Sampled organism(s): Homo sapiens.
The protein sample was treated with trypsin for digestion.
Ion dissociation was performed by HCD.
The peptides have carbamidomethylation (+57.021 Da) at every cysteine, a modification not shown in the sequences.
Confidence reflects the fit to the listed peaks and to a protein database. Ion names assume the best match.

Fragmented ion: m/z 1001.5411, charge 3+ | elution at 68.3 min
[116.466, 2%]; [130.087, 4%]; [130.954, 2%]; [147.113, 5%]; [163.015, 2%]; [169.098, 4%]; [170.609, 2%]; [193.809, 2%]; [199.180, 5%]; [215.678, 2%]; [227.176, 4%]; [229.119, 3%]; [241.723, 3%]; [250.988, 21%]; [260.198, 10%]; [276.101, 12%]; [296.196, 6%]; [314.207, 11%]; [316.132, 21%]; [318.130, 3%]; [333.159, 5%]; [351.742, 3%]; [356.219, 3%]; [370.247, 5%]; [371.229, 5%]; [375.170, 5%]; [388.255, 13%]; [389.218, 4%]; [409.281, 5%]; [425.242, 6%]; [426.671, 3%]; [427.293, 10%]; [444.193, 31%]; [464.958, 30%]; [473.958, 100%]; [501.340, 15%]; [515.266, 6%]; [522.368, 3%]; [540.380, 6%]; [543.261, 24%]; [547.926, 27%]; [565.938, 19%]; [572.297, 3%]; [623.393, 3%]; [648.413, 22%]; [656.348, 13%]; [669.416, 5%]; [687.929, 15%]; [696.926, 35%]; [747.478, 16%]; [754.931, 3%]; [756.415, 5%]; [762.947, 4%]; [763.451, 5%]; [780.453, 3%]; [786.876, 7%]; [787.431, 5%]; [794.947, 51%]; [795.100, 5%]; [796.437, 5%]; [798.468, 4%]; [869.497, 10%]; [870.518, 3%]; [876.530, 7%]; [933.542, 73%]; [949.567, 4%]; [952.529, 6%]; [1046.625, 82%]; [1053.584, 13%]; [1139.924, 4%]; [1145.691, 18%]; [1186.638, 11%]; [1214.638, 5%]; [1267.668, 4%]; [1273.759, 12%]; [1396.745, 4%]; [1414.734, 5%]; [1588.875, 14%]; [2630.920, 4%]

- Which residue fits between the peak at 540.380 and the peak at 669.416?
  With a residue mass of 129.043, glutamate (E) matches the gap of 129.036.

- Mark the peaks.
    147.11 y1 +K
  260.20 y2 +I
  388.26 y3 +Q
  501.34 y4 +L
  648.41 y5 +F
  747.48 y6 +V
  876.53 y7 +E
  933.54 y8 +G
  1046.63 y9 +I
  1145.69 y10 +V
  1273.76 y11 +Q
  1588.88 y14 +PAM[Oxidation]
  794.95 y14^2
  227.18 b2 +LL
  314.21 b3 +S
  427.29 b4 +L
  540.38 b5 +L
  669.42 b6 +E
  798.47 b7 +E
  869.50 b8 +A
  1186.64 b11 +TTD
  1414.73 b13 +VE
  130.09 y1-17
  370.25 y3-18
  371.23 y3-17
  762.95 y14-64^2
  296.20 b3-18
  409.28 b4-18
  522.37 b5-18
  780.45 b7-18
  952.53 b9-18
  1053.58 b10-18
  1267.67 b12-18
  1396.75 b13-18
  199.18 a2
  169.10 PA internal
  229.12 VE internal
  276.10 M[Oxidation]Q internal
  316.13 PAM[Oxidation] internal
  318.13 TTD internal
  356.22 LLE internal
  375.17 M[Oxidation]QV internal
  389.22 FLQ internal
  444.19 PAM[Oxidation]Q internal
  543.26 PAM[Oxidation]QV internal
  656.35 PAM[Oxidation]QVI internal
  763.45 y14-64^2 iso1

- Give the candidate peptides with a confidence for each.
  LLSLLEEATTDVEPAM[Oxidation]QVIGEVFLQIK, secure, 99%

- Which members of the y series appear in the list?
  y1, y2, y3, y4, y5, y6, y7, y8, y9, y10, y11 and y14.

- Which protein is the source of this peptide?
  Rho guanine nucleotide exchange factor 38 (ARHGEF38, Q9NXL2), residues 151 to 177.

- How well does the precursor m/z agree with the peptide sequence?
  Referenced to the computed m/z of 1001.5384, the error is +2.7 ppm.

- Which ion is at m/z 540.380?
  Ion b5 is the peak at m/z 540.380: the first 5 residues (LLSLL), charge 1+.